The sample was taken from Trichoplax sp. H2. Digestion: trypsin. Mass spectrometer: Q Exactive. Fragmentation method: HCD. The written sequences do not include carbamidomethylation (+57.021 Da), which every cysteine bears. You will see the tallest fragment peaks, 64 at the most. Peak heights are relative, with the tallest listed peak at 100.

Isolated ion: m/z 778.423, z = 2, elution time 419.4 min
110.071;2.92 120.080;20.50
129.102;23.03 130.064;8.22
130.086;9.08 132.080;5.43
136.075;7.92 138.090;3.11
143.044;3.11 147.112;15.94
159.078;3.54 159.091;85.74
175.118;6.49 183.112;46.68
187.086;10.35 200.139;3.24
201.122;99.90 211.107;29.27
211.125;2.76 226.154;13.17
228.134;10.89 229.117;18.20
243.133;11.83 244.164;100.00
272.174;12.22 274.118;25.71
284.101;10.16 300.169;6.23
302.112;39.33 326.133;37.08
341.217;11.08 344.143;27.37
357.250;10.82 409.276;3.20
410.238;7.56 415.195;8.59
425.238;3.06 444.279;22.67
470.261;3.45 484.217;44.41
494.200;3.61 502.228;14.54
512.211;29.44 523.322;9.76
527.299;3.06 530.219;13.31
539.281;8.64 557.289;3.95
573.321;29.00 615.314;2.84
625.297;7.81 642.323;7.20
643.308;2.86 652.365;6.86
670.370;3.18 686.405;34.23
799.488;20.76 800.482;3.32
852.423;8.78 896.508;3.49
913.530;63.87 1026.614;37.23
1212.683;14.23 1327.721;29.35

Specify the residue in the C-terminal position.
Lysine, written K.

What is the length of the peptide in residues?
It contains 13 residues.

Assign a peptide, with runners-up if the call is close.
EVDWLNLIESLPK, 99%

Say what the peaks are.
244.164 y2 | 201.122 a2 | 159.091 imm(W) | 913.530 y8 | 302.112 int. DW | 1026.614 y9 | 326.133 b3-H2O | 686.405 y6 | 512.211 b4-H2O | 1327.721 y11 | 211.107 b2-H2O | 573.321 y5 | 344.143 b3 | 274.118 int. DW-CO | 129.102 y1-H2O | 444.279 y4 | 799.488 y7 | 229.117 b2 | 147.112 y1 | 502.228 a4 | 1212.683 y10 | 530.219 b4 | 226.154 y2-H2O | 272.174 int. WL-CO | 243.133 int. IE | 341.217 int. LNL | 228.134 int. LN | 357.250 y3 | 130.086 y1-NH3 | 852.423 b7-H2O | 415.195 int. DWL | 625.297 b5-H2O | 300.169 int. WL | 896.508 y8-NH3 | 470.261 int. NLIE | 200.139 int. LN-CO | 527.299 int. WLNL | 643.308 b5 | 615.314 a5

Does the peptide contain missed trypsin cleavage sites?
No missed cleavages.

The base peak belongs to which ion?
m/z 244.164 is identified as y2, representing the last 2 residues (PK), charge 1+.

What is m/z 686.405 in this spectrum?
It is y6 at m/z 686.405: the last 6 residues (IESLPK), charge 1+.

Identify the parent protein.
Nudix hydrolase domain-containing protein (TRIADDRAFT_59074, B3S4G3, Trichoplax adhaerens), residues 59 to 71.